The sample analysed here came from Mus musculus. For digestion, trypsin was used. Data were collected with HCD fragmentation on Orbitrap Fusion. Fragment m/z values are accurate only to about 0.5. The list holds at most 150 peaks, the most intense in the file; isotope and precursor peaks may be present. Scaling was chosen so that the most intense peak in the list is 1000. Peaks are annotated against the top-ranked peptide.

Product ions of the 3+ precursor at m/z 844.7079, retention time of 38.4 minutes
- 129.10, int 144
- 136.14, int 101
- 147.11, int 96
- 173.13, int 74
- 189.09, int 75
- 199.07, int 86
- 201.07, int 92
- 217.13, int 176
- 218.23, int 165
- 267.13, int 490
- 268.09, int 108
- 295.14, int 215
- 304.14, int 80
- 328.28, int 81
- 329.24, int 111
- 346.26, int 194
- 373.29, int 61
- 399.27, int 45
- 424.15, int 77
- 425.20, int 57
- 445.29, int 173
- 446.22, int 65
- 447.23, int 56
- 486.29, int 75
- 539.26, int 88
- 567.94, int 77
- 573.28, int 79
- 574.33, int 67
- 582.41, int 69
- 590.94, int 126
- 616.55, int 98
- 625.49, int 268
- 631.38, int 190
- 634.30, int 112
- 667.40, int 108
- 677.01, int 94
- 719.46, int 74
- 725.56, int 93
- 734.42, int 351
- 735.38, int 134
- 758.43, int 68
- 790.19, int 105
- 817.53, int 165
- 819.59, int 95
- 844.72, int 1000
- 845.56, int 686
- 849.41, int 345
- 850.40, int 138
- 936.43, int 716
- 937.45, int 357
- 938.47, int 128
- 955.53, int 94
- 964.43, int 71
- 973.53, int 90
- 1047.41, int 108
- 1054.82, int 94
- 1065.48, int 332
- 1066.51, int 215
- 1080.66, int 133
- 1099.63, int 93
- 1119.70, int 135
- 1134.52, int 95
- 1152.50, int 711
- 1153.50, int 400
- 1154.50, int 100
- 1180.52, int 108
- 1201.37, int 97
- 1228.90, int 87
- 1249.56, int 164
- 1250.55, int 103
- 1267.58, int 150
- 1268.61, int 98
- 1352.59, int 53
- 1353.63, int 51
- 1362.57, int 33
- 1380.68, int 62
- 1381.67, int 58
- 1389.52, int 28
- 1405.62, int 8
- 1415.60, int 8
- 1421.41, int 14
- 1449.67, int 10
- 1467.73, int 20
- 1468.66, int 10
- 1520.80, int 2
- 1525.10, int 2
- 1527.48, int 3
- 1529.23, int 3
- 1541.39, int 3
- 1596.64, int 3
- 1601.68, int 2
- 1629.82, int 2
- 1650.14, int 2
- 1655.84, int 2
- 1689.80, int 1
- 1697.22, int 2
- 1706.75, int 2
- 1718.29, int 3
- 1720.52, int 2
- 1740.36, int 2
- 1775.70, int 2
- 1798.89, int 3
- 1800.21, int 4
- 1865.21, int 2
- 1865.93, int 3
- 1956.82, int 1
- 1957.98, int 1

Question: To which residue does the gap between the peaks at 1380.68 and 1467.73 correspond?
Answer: Measured gap 87.05 versus residue mass 87.03: a match to serine (S).

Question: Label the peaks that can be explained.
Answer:
* 147.11 = y1 +K
* 346.26 = y3 +QA
* 445.29 = y4 +V
* 574.33 = y5 +E
* 631.38 = y6 +G
* 734.42 = y7 +C
* 849.41 = y8 +D
* 936.43 = y9 +S
* 1065.48 = y10 +E
* 1152.50 = y11 +S
* 1352.59 = y13 +SL
* 677.01 = y13(2+)
* 1865.93 = y18
* 1054.82 = y20(2+) +DK
* 1119.70 = y21(2+) +E
* 1201.37 = y22(2+) +Y
* 295.14 = b2 +MY
* 424.15 = b3 +E
* 539.26 = b4 +D
* 667.40 = b5 +K
* 964.43 = b8 +PLS
* 1180.52 = b10 +SE
* 590.94 = b10(2+)
* 1267.58 = b11 +S
* 634.30 = b11(2+)
* 1380.68 = b12 +L
* 1467.73 = b13 +S
* 1798.89 = b16 +ESD
* 129.10 = y1-18
* 201.07 = y2-17
* 328.28 = y3-18
* 329.24 = y3-17
* 1047.41 = y10-18
* 1134.52 = y11-18
* 567.94 = y11-18(2+)
* 819.59 = y16-18(2+)
* 1249.56 = b11-18
* 625.49 = b11-18(2+)
* 1362.57 = b12-18
* 725.56 = b13-18(2+)
* 267.13 = a2
* 136.14 = Imm-Y
* 446.22 = y4 M+1
* 735.38 = y7 M+1
* 850.40 = y8 M+1
* 937.45 = y9 M+1
* 1066.51 = y10 M+1
* 1153.50 = y11 M+1
* 1250.55 = b11-18 M+1
* 1268.61 = b11 M+1
* 1353.63 = y13 M+1
* 1381.67 = b12 M+1
* 1468.66 = b13 M+1

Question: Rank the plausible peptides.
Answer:
- MYEDKPLSSESLSESDCGEVQAK (confident, 99%)